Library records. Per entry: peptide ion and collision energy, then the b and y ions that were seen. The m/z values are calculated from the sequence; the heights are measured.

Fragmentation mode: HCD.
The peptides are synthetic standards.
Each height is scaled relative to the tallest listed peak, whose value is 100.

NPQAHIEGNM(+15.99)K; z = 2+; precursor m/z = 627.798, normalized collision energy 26
147.113 (I=4) y(1)
212.103 (I=6) b(2)
294.148 (I=6) y(2)
340.162 (I=20) b(3)
408.191 (I=1) y(3)
411.199 (I=21) b(4)
422.703 (I=4) y(7) 2+
465.213 (I=20) y(4)
522.251 (I=32) y(9) 2+
548.258 (I=10) b(5)
554.746 (I=4) b(10) 2+
570.777 (I=100) y(10) 2+
594.255 (I=18) y(5)
661.342 (I=13) b(6)
707.339 (I=17) y(6)
790.384 (I=15) b(7)
844.398 (I=38) y(7)
847.406 (I=3) b(8)
915.435 (I=31) y(8)
961.449 (I=6) b(9)
1043.494 (I=10) y(9)
1108.484 (I=4) b(10)

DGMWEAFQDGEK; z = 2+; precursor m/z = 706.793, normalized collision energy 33
147.113 (I=17) y(1)
173.056 (I=8) b(2)
276.155 (I=3) y(2)
304.096 (I=32) b(3)
333.177 (I=45) y(3)
448.204 (I=35) y(4)
490.175 (I=18) b(4)
555.249 (I=3) y(9) 2+
576.262 (I=23) y(5)
619.218 (I=10) b(5)
690.255 (I=4) b(6)
723.331 (I=54) y(6)
794.368 (I=100) y(7)
923.411 (I=87) y(8)
1109.490 (I=46) y(9)

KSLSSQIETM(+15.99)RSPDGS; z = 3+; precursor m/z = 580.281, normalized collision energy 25
106.050 (I=56) y(1)
163.071 (I=19) y(2)
316.174 (I=12) b(6) 2+
372.716 (I=12) b(7) 2+
375.151 (I=50) y(4)
433.687 (I=31) y(8) 2+
437.237 (I=19) b(8) 2+
462.183 (I=12) y(5)
487.761 (I=12) b(9) 2+
498.209 (I=12) y(9) 2+
554.751 (I=12) y(10) 2+
618.284 (I=19) y(6)
631.341 (I=100) b(6)
639.330 (I=25) b(11) 2+
682.846 (I=88) b(12) 2+
731.372 (I=12) b(13) 2+
744.425 (I=44) b(7)
765.320 (I=25) y(7)
788.885 (I=62) b(14) 2+
817.396 (I=69) b(15) 2+
866.367 (I=62) y(8)
873.468 (I=19) b(8)
995.410 (I=25) y(9)

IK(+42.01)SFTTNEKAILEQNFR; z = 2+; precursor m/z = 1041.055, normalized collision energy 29
175.119 (I=17) y(1)
284.197 (I=100) b(2)
322.187 (I=18) y(2)
371.229 (I=52) b(3)
436.230 (I=18) y(3)
518.297 (I=8) b(4)
564.289 (I=45) y(4)
619.345 (I=5) b(5)
681.362 (I=3) y(11) 2+
693.331 (I=54) y(5)
731.886 (I=5) y(12) 2+
782.410 (I=16) y(13) 2+
806.416 (I=89) y(6)
834.436 (I=11) b(7)
855.944 (I=25) y(14) 2+
899.460 (I=75) y(15) 2+
919.500 (I=59) y(7)
963.478 (I=16) b(8)
984.513 (I=32) y(16) 2+
990.537 (I=96) y(8)
1118.632 (I=58) y(9)
1162.610 (I=23) b(10)
1247.674 (I=33) y(10)
1275.694 (I=21) b(11)
1361.717 (I=39) y(11)
1388.778 (I=5) b(12)
1462.765 (I=42) y(12)
1517.821 (I=3) b(13)
1563.812 (I=35) y(13)
1710.881 (I=12) y(14)
1797.913 (I=36) y(15)

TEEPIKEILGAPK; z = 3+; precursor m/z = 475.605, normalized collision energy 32
147.113 (I=9) y(1)
231.098 (I=69) b(2)
243.158 (I=3) y(5) 2+
244.166 (I=100) y(2)
315.203 (I=7) y(3)
360.140 (I=10) b(3)
372.224 (I=46) y(4)
414.211 (I=2) b(7) 2+
428.269 (I=15) y(8) 2+
457.193 (I=4) b(4)
484.811 (I=6) y(9) 2+
485.308 (I=40) y(5)
533.337 (I=63) y(10) 2+
570.277 (I=3) b(5)
597.858 (I=10) y(11) 2+
598.392 (I=19) y(6)
662.380 (I=11) y(12) 2+
698.372 (I=1) b(6)
727.435 (I=24) y(7)
827.415 (I=10) b(7)
855.530 (I=26) y(8)
940.499 (I=5) b(8)
968.614 (I=6) y(9)
1065.667 (I=3) y(10)

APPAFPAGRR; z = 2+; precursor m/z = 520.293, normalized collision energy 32
169.097 (I=50) b(2)
175.119 (I=57) y(1)
266.150 (I=9) b(3)
337.187 (I=15) b(4)
352.204 (I=6) y(6) 2+
436.248 (I=44) y(8) 2+
484.255 (I=12) b(5)
484.775 (I=100) y(9) 2+
556.331 (I=47) y(5)
703.400 (I=14) y(6)
774.437 (I=13) y(7)
865.468 (I=5) b(9)
871.490 (I=78) y(8)

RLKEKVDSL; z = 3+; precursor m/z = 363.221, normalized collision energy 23
132.102 (I=16) y(1)
219.134 (I=4) y(2)
264.169 (I=1) b(4) 2+
270.192 (I=3) b(2)
328.216 (I=2) b(5) 2+
377.750 (I=5) b(6) 2+
398.287 (I=3) b(3)
435.264 (I=17) b(7) 2+
478.780 (I=100) b(8) 2+
527.330 (I=1) b(4)
561.324 (I=2) y(5)
690.367 (I=2) y(6)

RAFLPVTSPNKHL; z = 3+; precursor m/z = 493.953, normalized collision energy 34
132.102 (I=5) y(1)
244.653 (I=1) b(4) 2+
269.161 (I=13) y(2)
293.179 (I=11) b(5) 2+
304.679 (I=7) y(5) 2+
348.195 (I=4) y(6) 2+
375.214 (I=13) b(3)
393.237 (I=2) b(7) 2+
397.256 (I=3) y(3)
398.719 (I=1) y(7) 2+
488.298 (I=100) b(4)
496.780 (I=2) y(9) 2+
511.299 (I=2) y(4)
608.352 (I=18) y(5)
684.419 (I=17) b(6)
695.383 (I=8) y(6)
785.467 (I=3) b(7)
796.431 (I=14) y(7)
872.499 (I=1) b(8)
895.500 (I=2) y(8)
992.552 (I=1) y(9)

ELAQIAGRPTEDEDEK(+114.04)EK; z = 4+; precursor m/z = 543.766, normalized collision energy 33
147.113 (I=9) y(1)
243.134 (I=14) b(2)
276.155 (I=12) y(2)
381.685 (I=2) y(5) 2+
442.230 (I=5) b(4)
503.720 (I=2) y(7) 2+
518.293 (I=26) y(3)
519.291 (I=7) b(10) 2+
539.917 (I=2) y(13) 3+
555.314 (I=3) b(5)
577.611 (I=3) y(14) 3+
626.351 (I=3) b(6)
632.969 (I=5) b(16) 3+
647.336 (I=21) y(4)
667.291 (I=3) y(10) 2+
745.342 (I=9) y(11) 2+
762.363 (I=30) y(5)
763.360 (I=11) b(14) 2+
773.853 (I=41) y(12) 2+
809.371 (I=100) y(13) 2+
865.913 (I=50) y(14) 2+
891.405 (I=8) y(6)
1006.432 (I=6) y(7)
1333.575 (I=2) y(10)

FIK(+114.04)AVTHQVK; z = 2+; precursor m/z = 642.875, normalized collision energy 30
147.113 (I=21) y(1)
246.181 (I=14) y(2)
261.160 (I=18) b(2)
374.240 (I=8) y(3)
503.298 (I=29) b(3)
511.299 (I=20) y(4)
512.799 (I=100) y(8) 2+
520.288 (I=14) b(8) 2+
569.341 (I=25) y(9) 2+
574.335 (I=11) b(4)
612.346 (I=38) y(5)
673.403 (I=7) b(5)
711.415 (I=32) y(6)
782.452 (I=95) y(7)
911.510 (I=6) b(7)
1024.590 (I=81) y(8)
1039.568 (I=11) b(8)
1138.637 (I=16) b(9)

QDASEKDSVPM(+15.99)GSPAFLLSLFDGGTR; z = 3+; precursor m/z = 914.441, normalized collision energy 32
175.119 (I=9) y(1)
244.093 (I=12) b(2)
276.167 (I=4) y(2)
315.130 (I=9) b(3)
333.188 (I=3) y(3)
390.210 (I=62) y(4)
402.162 (I=2) b(4)
505.237 (I=17) y(5)
529.243 (I=5) b(10) 2+
531.205 (I=3) b(5)
631.272 (I=3) b(12) 2+
652.305 (I=46) y(6)
659.299 (I=5) b(6)
674.788 (I=3) b(13) 2+
697.377 (I=10) y(13) 2+
758.833 (I=5) b(15) 2+
765.389 (I=30) y(7)
774.326 (I=4) b(7)
832.367 (I=6) b(16) 2+
852.421 (I=100) y(8)
861.358 (I=9) b(8)
891.448 (I=30) y(17) 2+
945.451 (I=2) b(18) 2+
960.427 (I=46) b(9)
965.505 (I=78) y(9)
1078.589 (I=49) y(10)
1204.515 (I=3) b(11)
1225.658 (I=36) y(11)
1233.578 (I=3) b(24) 2+
1296.695 (I=12) y(12)
1348.568 (I=8) b(13)
1393.747 (I=62) y(13)
1480.779 (I=3) y(14)
1537.801 (I=12) y(15)
1781.889 (I=3) y(17)

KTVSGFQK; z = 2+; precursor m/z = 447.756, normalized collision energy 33
147.113 (I=68) y(1)
230.150 (I=10) b(2)
240.134 (I=17) y(4) 2+
275.171 (I=12) y(2)
479.261 (I=12) y(4)
566.293 (I=49) y(5)
620.340 (I=15) b(6)
665.362 (I=68) y(6)
748.399 (I=22) b(7)
766.409 (I=100) y(7)